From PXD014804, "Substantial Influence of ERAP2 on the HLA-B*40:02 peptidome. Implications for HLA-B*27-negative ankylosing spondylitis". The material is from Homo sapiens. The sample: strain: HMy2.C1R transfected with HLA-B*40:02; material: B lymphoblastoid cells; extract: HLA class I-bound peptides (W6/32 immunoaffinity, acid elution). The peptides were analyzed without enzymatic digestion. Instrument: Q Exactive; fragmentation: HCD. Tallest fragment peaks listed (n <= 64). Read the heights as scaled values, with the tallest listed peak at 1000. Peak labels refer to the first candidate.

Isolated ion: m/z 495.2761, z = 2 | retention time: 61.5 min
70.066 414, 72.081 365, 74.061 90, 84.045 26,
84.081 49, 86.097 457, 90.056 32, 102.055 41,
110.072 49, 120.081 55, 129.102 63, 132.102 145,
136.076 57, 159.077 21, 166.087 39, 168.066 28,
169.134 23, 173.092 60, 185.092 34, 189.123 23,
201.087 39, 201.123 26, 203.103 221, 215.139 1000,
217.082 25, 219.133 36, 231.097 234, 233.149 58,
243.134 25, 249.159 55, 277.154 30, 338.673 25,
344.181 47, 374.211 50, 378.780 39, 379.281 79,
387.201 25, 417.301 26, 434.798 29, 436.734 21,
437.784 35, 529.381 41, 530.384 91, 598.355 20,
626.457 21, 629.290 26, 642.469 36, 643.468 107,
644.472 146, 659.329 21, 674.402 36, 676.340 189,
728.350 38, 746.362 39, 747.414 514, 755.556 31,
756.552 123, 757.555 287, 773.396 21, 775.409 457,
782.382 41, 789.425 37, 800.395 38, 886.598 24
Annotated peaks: 215.14 y2; 676.34 b5; 338.67 b5++; 775.41 b6; 436.73 b7++; 747.41 a6; 70.07 P immonium; 72.08 V immonium; 84.05 E-H2O immonium; 86.10 L/I immonium; 102.06 E immonium; 136.08 Y immonium
Best hit: YERINVPV (confidence 0.60); something unlisted (confidence 0.40)
Neutral mass: 988.538 Da